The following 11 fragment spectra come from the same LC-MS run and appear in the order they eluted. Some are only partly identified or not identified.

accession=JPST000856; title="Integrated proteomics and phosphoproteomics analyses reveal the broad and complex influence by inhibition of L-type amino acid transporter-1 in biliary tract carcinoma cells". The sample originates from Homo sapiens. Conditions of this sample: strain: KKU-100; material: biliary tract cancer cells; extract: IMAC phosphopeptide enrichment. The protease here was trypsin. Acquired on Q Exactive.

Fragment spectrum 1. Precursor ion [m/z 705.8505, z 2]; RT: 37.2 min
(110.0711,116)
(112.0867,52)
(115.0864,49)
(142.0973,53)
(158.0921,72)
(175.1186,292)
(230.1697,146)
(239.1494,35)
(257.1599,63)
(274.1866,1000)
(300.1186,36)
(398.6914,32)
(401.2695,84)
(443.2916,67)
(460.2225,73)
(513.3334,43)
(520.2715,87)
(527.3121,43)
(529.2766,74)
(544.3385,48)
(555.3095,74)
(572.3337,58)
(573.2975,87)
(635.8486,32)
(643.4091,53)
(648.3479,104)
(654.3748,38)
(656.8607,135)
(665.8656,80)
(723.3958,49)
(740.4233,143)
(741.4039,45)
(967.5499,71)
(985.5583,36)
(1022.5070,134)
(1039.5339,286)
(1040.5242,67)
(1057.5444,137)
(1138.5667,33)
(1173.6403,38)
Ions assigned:
112.09,Imm-R-NH3
158.09,y1-NH3
175.12,y1
230.17,tag ion
257.16,y2-NH3
274.19,y2
300.12,int. PSD
443.29,b2
520.27,b8-H3PO4^2
544.34,a3
555.31,b3-NH3
572.33,b3
573.30,y5
654.37,b4-NH3
656.86,p-H3PO4^2
740.42,b5-H3PO4
1039.53,b8-H3PO4
Peptide: [TMT6plex]-GREVS[Phospho]PSDVR
P(correct): 98%
Precursor mass error: -0.2 ppm
Matched intensity: 64%

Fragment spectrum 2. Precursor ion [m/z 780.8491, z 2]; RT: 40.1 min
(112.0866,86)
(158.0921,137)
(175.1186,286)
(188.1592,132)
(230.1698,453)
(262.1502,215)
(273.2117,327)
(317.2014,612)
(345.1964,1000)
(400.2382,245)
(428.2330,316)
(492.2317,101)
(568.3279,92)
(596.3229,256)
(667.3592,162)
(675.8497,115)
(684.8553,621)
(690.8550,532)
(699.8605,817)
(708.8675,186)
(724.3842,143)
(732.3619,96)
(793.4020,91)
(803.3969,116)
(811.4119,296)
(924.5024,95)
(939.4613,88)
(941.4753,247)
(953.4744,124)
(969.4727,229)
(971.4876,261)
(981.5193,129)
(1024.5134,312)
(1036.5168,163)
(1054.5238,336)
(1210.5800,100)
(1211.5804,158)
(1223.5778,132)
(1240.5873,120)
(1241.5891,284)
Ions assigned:
112.09,Imm-R-NH3
158.09,y1-NH3
175.12,y1
230.17,tag ion
262.15,y2
317.20,a1
345.20,b1
428.23,b2-CH4SO
492.23,b2
596.32,b4-CH4SO
667.36,b5-CH4SO
724.38,b6-CH4SO
732.36,y8-H3PO4
803.40,y9-H3PO4
971.49,y11-H3PO4
Peptide: [TMT6plex]-DM[Oxidation]PAAGS[Phospho]LGSSSR
P(correct): 45%
Runners-up: [TMT6plex]-DM[Oxidation]PAAGSLGSS[Phospho]SR (30%); [TMT6plex]-DM[Oxidation]PAAGSLGS[Phospho]SSR (20%)

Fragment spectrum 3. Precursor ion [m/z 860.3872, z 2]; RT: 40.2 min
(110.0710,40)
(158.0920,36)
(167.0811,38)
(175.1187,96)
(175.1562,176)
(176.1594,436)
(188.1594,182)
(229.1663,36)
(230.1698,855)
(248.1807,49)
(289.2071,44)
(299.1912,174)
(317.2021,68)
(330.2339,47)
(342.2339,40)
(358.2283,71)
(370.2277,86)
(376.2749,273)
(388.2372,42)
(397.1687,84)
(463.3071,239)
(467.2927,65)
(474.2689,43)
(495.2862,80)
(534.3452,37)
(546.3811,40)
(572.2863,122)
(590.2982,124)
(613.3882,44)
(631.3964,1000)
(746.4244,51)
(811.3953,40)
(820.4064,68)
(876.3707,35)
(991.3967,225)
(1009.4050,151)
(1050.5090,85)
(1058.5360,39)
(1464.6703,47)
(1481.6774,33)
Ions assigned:
230.17,tag ion
289.21,a1
317.20,b1
370.23,b2-H2O
376.27,y1
388.24,b2
463.31,y2
534.35,y3
572.29,b4-H3PO4
613.39,y4-H2O
631.40,y4
746.42,y5
811.40,p-H3PO4^2
876.37,b7-H3PO4
991.40,b8-H3PO4
1050.51,y8
Peptide: [TMT6plex]-SAS[Phospho]DSGC[Carbamidomethyl]DPASK[TMT6plex]
P(correct): 40%
Runners-up: [TMT6plex]-SASDS[Phospho]GC[Carbamidomethyl]DPASK[TMT6plex] (35%); [TMT6plex]-S[Phospho]ASDSGC[Carbamidomethyl]DPASK[TMT6plex] (25%)

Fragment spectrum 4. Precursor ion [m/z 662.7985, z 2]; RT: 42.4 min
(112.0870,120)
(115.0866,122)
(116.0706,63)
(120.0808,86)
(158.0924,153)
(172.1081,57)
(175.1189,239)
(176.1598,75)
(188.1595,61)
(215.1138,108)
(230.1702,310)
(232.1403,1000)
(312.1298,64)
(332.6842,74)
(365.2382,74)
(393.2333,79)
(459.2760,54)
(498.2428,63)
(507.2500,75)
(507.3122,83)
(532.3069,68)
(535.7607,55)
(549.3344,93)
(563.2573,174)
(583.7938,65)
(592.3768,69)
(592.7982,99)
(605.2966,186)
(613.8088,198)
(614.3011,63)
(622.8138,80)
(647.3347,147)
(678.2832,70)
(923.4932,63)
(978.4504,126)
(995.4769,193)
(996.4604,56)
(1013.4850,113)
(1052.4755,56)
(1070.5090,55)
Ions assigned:
112.09,Imm-R-NH3
120.08,Imm-F
158.09,y1-NH3
175.12,y1
215.11,y2-NH3
230.17,tag ion
232.14,y2
365.24,a1
393.23,b1
498.24,b6-H3PO4^2
532.31,b2-NH3
549.33,b2
563.26,y5-H3PO4
613.81,p-H3PO4^2
647.33,b3-NH3
678.28,y6-H3PO4
995.48,b6-H3PO4
Peptide: [TMT6plex]-YRDS[Phospho]FDGR
P(correct): 99%
Precursor mass error: +1.0 ppm
Matched intensity: 64%

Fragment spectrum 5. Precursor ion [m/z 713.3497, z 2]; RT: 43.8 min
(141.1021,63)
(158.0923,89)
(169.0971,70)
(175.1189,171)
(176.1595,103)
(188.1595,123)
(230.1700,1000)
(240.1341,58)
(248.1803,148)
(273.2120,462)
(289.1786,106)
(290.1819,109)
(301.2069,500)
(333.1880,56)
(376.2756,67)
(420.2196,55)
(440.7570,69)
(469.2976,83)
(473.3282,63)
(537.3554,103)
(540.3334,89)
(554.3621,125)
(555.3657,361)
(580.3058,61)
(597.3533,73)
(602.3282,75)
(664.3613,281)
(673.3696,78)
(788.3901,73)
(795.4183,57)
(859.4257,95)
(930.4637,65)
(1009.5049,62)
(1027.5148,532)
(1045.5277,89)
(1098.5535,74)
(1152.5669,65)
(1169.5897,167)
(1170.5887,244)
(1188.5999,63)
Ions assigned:
141.10,int. PA-CO
158.09,y1-NH3
169.10,int. PA
175.12,y1
230.17,tag ion
240.13,int. PAA
273.21,a1
301.21,b1
333.19,y3
420.22,y4
469.30,b3
540.33,b4
597.35,b5
602.33,y6-H3PO4
664.36,p-H3PO4^2
788.39,y8-H3PO4
795.42,b7-H3PO4
859.43,y9-H3PO4
930.46,y10-H3PO4
1027.51,y11-H3PO4
Peptide: [TMT6plex]-APAAGES[Phospho]LSGTR
P(correct): 95%
Precursor mass error: -1.1 ppm
Matched intensity: 63%

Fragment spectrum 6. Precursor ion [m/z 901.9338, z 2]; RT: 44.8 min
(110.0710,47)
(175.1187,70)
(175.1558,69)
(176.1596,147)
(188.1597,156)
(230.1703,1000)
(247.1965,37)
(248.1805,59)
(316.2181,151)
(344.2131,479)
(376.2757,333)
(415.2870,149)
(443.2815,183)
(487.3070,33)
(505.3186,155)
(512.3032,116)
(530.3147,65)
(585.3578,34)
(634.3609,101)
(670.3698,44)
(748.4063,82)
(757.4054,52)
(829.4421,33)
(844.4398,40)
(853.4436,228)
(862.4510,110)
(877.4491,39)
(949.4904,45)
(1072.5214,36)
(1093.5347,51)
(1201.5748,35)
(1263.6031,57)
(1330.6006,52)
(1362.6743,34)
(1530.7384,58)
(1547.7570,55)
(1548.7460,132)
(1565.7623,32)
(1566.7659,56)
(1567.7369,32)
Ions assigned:
230.17,tag ion
316.22,a1
344.21,b1
376.28,y1
415.29,a2
443.28,b2
487.31,y2-H2O
505.32,y2
512.30,b3-H2O
530.31,b3
634.36,y3
670.37,b5-H3PO4
748.41,y4
757.41,b6-H3PO4
877.45,y5
Peptide: [TMT6plex]-NVST[Phospho]GSAENEEK[TMT6plex]
P(correct): 65%
Runners-up: [TMT6plex]-NVSTGS[Phospho]AENEEK[TMT6plex] (25%); [TMT6plex]-NVS[Phospho]TGSAENEEK[TMT6plex] (5%)

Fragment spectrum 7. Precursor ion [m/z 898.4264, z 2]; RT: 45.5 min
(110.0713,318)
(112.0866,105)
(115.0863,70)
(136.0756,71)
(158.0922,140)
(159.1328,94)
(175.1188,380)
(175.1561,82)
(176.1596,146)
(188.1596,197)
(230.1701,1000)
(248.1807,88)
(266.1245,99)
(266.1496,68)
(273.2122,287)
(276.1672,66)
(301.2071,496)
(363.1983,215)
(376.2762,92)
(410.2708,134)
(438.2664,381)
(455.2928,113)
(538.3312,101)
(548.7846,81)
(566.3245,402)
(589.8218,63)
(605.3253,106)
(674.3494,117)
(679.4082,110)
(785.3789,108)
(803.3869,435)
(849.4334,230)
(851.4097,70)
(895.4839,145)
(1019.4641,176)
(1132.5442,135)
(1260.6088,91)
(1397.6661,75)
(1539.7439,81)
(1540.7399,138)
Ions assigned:
110.07,Imm-H
112.09,Imm-R-NH3
158.09,y1-NH3
175.12,y1
230.17,tag ion
266.12,int. HQ
273.21,a1
276.17,y2
301.21,b1
363.20,y3
410.27,a2
438.27,b2
538.33,a3
566.32,b3
605.33,y5
674.35,y6-H3PO4
679.41,b4
803.39,y7-H3PO4
849.43,p-H3PO4^2
895.48,b6
1019.46,y9-H3PO4
1132.54,y10-H3PO4
1260.61,y11-H3PO4
1397.67,y12-H3PO4
Peptide: [TMT6plex]-AHQITDES[Phospho]LESTR
P(correct): 99%
Precursor mass error: +1.7 ppm
Matched intensity: 79%

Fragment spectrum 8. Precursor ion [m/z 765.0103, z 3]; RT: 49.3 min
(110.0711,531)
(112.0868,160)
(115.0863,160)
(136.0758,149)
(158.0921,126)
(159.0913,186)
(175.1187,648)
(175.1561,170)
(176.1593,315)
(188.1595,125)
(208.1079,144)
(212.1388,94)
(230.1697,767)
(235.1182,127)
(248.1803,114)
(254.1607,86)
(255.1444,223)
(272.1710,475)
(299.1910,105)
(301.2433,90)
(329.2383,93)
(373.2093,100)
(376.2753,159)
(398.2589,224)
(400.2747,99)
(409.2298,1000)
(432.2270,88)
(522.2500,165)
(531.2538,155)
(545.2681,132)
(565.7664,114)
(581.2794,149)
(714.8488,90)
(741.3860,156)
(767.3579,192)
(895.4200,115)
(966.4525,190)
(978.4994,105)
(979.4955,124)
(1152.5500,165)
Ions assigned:
110.07,Imm-H
112.09,Imm-R-NH3
158.09,y1-NH3
159.09,Imm-W
175.12,y1
230.17,tag ion
235.12,int. HP
254.16,y2-H2O
255.14,y2-NH3
272.17,y2
409.23,y3
522.25,b8-H3PO4^2
565.77,b9-H3PO4^2
581.28,y5
714.85,b12-H3PO4^2
767.36,y6
895.42,y7
966.45,y8
1152.55,y10
Peptide: [TMT6plex]-S[Phospho]TGRGEEDSVAQWGDHPR
P(correct): 75%
Runners-up: [TMT6plex]-ST[Phospho]GRGEEDSVAQWGDHPR (20%)

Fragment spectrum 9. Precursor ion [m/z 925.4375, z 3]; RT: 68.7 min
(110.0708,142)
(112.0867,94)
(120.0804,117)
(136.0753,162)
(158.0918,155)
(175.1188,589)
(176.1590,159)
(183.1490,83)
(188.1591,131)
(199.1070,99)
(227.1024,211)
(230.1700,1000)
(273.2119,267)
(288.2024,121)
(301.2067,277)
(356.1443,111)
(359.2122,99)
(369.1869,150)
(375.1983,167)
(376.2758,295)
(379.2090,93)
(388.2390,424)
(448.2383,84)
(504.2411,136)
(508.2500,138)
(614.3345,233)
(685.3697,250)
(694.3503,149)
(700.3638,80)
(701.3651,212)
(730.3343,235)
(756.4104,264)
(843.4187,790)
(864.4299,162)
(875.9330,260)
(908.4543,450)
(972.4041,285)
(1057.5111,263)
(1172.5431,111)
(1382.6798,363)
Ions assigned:
112.09,Imm-R-NH3
158.09,y1-NH3
175.12,y1
199.11,int. PE-CO
227.10,int. PE
230.17,tag ion
273.21,a1
301.21,b1
356.14,int. PEE
369.19,int. PRD
375.20,y3
388.24,b2
504.24,y4
614.33,b4
685.37,b5
694.35,int. PRDPID
730.33,y6
756.41,b6
843.42,y7
875.93,y15^2
1057.51,y9
1172.54,y10
1382.68,y12
Peptide: [TMT6plex]-ASPEAAST[Phospho]PRDPIDVDLPEEAER
P(correct): 80%
Runners-up: [TMT6plex]-ASPEAAS[Phospho]TPRDPIDVDLPEEAER (20%)

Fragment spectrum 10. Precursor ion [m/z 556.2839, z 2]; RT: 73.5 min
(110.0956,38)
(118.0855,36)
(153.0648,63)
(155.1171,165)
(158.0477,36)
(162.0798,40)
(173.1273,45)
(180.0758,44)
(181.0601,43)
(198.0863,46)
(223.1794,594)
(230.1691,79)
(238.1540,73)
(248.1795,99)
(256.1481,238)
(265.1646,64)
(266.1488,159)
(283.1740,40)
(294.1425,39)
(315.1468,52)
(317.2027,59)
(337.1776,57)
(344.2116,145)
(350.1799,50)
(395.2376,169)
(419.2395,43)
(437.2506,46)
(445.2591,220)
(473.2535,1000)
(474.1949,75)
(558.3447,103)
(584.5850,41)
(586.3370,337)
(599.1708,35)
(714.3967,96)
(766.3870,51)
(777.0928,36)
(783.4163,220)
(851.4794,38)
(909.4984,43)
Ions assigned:
118.09,y1
230.17,tag ion
344.21,b1
445.26,a2
473.25,b2
558.34,a3
586.34,b3
714.40,b4
783.42,b5-H3PO4
Peptide: [TMT6plex]-NEIQS[Phospho]LV
P(correct): 99%
Precursor mass error: +0.7 ppm
Matched intensity: 46%

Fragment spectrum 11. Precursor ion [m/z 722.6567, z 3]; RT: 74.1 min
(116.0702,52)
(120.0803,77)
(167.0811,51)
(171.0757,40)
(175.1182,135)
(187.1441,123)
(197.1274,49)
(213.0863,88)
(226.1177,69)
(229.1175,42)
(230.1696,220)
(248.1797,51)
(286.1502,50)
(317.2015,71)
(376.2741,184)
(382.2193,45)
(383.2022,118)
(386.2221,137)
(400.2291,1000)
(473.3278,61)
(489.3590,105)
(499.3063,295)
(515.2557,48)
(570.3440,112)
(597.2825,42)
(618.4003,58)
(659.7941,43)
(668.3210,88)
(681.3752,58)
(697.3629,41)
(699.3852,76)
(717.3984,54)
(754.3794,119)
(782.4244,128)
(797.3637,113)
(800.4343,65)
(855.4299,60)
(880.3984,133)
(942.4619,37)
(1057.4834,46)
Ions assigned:
175.12,y1
213.09,int. DP
226.12,int. PQ
229.12,int. LD
230.17,tag ion
286.15,y2-NH3
317.20,b1
382.22,y3-H2O
383.20,y3-NH3
386.22,b2-H3PO4
400.23,y3
499.31,b3-H3PO4
515.26,y4
570.34,b4-H3PO4
597.28,b3
668.32,b4
697.36,y6-H3PO4
699.39,b5-H3PO4
754.38,y7-H3PO4
797.36,b5
800.43,b6-H3PO4
855.43,y8-H3PO4
880.40,b6-H2O
942.46,y9-H3PO4
1057.48,y10-H3PO4
Peptide: [TMT6plex]-SS[Phospho]LAETLDSTGS[Phospho]LDPQR
P(correct): 95%
Precursor mass error: -0.5 ppm
Matched intensity: 74%